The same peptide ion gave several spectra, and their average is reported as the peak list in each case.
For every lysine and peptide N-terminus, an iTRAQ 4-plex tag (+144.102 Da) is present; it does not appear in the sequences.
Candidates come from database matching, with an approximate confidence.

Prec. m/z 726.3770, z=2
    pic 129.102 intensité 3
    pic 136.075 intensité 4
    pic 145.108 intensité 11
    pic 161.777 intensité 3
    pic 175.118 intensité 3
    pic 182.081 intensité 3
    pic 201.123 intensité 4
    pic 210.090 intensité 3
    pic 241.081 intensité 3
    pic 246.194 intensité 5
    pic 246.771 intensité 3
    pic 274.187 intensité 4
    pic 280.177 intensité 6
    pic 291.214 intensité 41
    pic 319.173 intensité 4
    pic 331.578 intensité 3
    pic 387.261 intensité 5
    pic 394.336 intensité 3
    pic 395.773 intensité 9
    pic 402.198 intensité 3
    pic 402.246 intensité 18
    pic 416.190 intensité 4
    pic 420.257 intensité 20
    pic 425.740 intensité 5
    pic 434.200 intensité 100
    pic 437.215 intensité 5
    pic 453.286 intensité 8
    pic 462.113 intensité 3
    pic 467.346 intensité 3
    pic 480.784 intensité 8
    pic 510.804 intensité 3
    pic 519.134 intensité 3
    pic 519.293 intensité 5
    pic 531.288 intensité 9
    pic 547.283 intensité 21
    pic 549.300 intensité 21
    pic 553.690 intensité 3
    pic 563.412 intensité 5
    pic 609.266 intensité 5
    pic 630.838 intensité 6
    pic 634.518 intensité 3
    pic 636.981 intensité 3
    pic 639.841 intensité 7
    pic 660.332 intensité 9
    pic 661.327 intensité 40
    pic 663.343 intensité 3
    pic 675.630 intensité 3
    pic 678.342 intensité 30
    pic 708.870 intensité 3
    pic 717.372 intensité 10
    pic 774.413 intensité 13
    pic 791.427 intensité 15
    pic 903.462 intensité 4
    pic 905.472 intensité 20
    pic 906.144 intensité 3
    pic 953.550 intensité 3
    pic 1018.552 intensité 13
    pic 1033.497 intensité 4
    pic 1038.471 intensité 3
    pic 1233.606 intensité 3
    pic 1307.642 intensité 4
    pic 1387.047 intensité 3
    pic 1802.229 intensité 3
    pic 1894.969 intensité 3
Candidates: {"SSDINIEEEK": "99%"}
Modified residues: only the fixed ones; Elemental formula: C55[13C]6H102N14[15N]2O24; Theoretical neutral mass: 1450.7395 Da; Intensity explained: 71%; Bond coverage: 8 of 9; Order not fixed by the main ion series: S1-S2
Assigned peaks: intact tag 145.108, y1-NH3 274.187, y1 291.214, b2 319.173, y2-H2O 402.246, b3-H2O 416.190, y2 420.257, b3 434.200, a4 519.293, y3-H2O 531.288, b4 547.283, y3 549.300, y4-H2O 660.332, b5 661.327, y4 678.342, parent-H2O^2+ 717.372, b6 774.413, y5 791.427, b7 903.462, y6 905.472, y7 1018.552

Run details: The biological material was derived from Plasmodium falciparum. How were the ions fragmented? By HCD.